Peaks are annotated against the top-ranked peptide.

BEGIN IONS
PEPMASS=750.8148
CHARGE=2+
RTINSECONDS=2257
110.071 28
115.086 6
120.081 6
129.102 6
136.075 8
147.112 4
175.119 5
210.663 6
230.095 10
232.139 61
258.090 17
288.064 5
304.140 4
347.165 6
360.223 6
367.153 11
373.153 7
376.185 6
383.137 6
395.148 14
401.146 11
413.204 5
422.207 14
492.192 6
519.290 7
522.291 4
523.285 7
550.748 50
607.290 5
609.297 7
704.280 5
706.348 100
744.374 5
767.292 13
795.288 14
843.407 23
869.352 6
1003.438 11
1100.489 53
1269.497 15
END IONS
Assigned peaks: 175.12 = y1; 232.14 = y2; 347.17 = y3; 609.30 = y5; 706.35 = y6; 843.41 = y7; 422.21 = y7²⁺; 1003.44 = y8; 1100.49 = y9; 550.75 = y9²⁺; 607.29 = y10²⁺; 288.06 = b3; 401.15 = b4; 795.29 = b7; 1269.50 = b11; 413.20 = y7-H2O²⁺; 383.14 = b4-H2O; 373.15 = a4; 767.29 = a7; 230.10 = internal PC[+57.0215]-CO; 258.09 = internal PC[+57.0215]; 395.15 = internal PC[+57.0215]H; 110.07 = imm H; 136.08 = imm Y
ID: C[+39.9949]GSLPC[+57.0215]HPYVDGR
How sure: 40%
Observed mass: 1499.615 Da

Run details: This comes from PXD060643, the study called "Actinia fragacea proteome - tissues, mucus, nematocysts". The sample was taken from Actinia fragacea. The sample: extract: SDT buffer protein extract, trypsin digest. Proteolysis: trypsin. Run on Q Exactive HF, fragmented with HCD.